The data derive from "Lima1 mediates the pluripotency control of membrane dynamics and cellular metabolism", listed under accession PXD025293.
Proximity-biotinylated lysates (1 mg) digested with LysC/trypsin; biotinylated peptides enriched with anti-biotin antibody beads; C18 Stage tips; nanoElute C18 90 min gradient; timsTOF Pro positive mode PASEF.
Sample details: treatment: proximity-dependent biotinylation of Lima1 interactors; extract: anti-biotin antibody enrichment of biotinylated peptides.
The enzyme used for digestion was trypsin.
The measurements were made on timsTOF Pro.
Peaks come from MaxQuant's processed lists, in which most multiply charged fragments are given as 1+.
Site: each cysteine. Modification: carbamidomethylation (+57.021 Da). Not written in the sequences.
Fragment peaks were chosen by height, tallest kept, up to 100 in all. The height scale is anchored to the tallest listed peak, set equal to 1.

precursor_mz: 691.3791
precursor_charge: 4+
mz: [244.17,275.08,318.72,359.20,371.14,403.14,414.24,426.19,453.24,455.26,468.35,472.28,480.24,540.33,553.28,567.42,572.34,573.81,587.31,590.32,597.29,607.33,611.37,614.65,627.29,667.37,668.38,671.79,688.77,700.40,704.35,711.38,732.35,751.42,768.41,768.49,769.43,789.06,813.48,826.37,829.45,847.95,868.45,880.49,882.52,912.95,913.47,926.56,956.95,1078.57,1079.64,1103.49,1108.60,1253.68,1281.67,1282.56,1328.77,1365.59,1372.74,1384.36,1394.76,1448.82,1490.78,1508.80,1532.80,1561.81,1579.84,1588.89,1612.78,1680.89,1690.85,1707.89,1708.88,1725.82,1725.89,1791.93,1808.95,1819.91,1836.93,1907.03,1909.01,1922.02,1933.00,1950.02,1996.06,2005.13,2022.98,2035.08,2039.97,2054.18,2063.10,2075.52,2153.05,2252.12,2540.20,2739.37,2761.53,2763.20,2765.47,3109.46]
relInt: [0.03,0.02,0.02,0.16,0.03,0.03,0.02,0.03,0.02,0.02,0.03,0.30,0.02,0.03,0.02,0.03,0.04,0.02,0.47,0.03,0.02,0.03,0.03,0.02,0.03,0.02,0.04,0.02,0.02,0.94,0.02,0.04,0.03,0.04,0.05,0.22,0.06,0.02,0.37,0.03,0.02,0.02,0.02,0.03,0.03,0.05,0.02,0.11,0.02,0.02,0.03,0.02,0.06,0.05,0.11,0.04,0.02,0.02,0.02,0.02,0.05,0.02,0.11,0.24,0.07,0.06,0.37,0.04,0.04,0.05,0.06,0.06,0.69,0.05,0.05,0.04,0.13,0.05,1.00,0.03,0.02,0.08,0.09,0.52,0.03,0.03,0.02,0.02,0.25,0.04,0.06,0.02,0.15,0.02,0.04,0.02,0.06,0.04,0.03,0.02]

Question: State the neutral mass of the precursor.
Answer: 2761.487 Da, found by subtracting 1.00728 from the m/z and multiplying the difference by 4.

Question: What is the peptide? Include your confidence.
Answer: RFPPLGTLFDHLNAEQLILDLPSR (0.99)

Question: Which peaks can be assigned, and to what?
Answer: y3 359.20, y4-NH3 455.26, y4 472.28, y5 587.31, b5 611.37, b6 668.38, y6 700.40, b7-H2O 751.42, b7 769.43, y7 813.48, b8 882.52, y8 926.56, a11 1253.68, b11 1281.67, b12 1394.76, b13-H2O 1490.78, b13 1508.80, b14-H2O 1561.81, b14 1579.84, a15 1680.89, b15-H2O 1690.85, b15 1708.88, a16 1808.95, b16-NH3 1819.91, b16 1836.93, a17 1922.02, b17-NH3 1933.00, b17 1950.02, b18 2063.10

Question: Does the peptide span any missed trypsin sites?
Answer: The count is 1, after R1.

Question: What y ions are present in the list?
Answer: y3, y4, y5, y6, y7 and y8.